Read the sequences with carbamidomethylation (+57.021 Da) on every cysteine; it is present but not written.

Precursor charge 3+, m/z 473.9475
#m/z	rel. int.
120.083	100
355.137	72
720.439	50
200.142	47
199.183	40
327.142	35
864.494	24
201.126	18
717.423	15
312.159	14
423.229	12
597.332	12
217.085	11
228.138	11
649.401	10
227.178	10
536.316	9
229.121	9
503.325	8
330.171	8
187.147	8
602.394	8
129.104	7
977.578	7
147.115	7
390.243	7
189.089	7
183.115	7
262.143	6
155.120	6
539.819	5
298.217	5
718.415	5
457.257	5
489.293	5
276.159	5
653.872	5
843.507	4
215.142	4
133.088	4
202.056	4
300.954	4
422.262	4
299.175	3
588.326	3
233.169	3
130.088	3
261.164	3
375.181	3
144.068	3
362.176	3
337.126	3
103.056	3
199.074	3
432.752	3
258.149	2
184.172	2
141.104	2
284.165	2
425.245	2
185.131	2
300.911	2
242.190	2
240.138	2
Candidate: LLDTLFDVLKDK (0.99)
Modifications: none; Molecular formula: C66H110N14O20; Monoisotopic mass: 1418.8021 Da; Share of listed intensity explained: 43%; Backbone bonds with an ion: 11 of 11; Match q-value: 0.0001; Protein: Thiol reductant ABC exporter subunit CydC (cydC, A0A7Z8G5G8); Residues: 527-538; Species: Carnobacterium divergens; Observed mass: 1418.821 Da; Order not fixed by the main ion series: none
Matched peaks: {"imm. F": 120.083, "y1-18": 129.104, "y1-17": 130.088, "y1": 147.115, "a2": 199.183, "b2": 227.178, "y2": 262.143, "int(LDT-18)": 312.159, "int(LDT)": 330.171, "int(FDV)": 362.176, "y3": 390.243, "b4-18": 425.245, "y7^2": 432.752, "y8^2": 489.293, "y4": 503.325, "y9^2": 539.819, "y10-18^2": 588.326, "y10^2": 597.332, "y5": 602.394, "y11^2": 653.872, "y6": 717.423, "y7": 864.494, "y8": 977.578}
Likely interfering peptide: NIALLFEK, charge 2, m/z 474.29; its peaks: b2 228.138, y2 276.159, b3 299.175, y3 423.229, y4 536.316, y5 649.401, y6 720.439

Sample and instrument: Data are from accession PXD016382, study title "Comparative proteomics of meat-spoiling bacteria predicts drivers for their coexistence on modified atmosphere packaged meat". Sample conditions: material: bacterial cells; medium: meat simulation medium; time: exponential growth phase. Proteins were proteolysed with trypsin. Mass spectrometer Q Exactive HF-X, fragmentation HCD.